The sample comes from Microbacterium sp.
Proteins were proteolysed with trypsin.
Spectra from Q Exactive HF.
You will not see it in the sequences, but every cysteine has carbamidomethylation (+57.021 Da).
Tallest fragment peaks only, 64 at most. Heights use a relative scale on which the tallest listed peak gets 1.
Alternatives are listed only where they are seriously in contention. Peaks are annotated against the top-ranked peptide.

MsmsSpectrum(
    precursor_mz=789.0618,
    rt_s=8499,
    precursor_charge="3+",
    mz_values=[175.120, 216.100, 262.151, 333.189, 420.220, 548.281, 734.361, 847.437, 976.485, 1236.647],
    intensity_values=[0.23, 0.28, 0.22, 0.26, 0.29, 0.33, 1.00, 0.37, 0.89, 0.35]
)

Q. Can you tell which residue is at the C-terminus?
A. Arginine, symbol R.

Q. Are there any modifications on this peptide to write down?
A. No.

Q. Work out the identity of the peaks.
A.
175.12,y1 +R
262.15,y2 +S
333.19,y3 +A
420.22,y4 +S
548.28,y5 +Q
734.36,y6 +W
847.44,y7 +I
976.49,y8 +E
1236.65,y10 +FL
216.10,b2 +SQ

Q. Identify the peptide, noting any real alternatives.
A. SQSEEVLQEVFLEIWQSASR
How sure: confident, 99%

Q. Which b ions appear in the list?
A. b2.

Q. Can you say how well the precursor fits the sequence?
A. That is an error of +1.6 ppm, since the calculated m/z is 789.0605.

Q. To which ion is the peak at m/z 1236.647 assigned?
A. The ion y10 accounts for m/z 1236.647: the last 10 residues (FLEIWQSASR), charge 1+.